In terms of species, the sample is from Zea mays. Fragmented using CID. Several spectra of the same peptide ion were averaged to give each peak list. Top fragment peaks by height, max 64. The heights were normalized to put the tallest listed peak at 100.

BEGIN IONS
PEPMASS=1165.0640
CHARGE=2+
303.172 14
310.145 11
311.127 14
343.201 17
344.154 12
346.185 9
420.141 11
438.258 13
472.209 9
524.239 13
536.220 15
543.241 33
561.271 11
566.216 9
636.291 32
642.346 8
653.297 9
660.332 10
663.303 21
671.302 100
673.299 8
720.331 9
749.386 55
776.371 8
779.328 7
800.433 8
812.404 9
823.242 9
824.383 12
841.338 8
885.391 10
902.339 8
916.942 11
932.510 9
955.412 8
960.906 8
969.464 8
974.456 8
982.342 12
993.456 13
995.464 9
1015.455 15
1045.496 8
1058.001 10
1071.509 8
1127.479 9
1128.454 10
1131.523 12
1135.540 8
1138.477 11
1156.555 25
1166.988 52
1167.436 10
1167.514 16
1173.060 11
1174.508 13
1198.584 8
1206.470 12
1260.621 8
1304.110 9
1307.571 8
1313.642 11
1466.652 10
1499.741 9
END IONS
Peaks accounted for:
- 303.172: y2+
- 344.154: b3+
- 472.209: b4+
- 543.241: b5+
- 561.271: y4-H2O+
- 636.291: y5+
- 653.297: b6-H2O+
- 671.302: b6+
- 749.386: y6+
- 885.391: y15-NH3++
- 969.464: y8+
- 993.456: y17++
- 1131.523: b10+
- 1156.555: precursor-NH3++
- 1198.584: y10+
Peptide: SQQQAQPSYIQTGYLGFEQR
Match confidence: 90%
Mods: none
Backbone bonds with an ion: 9 of 19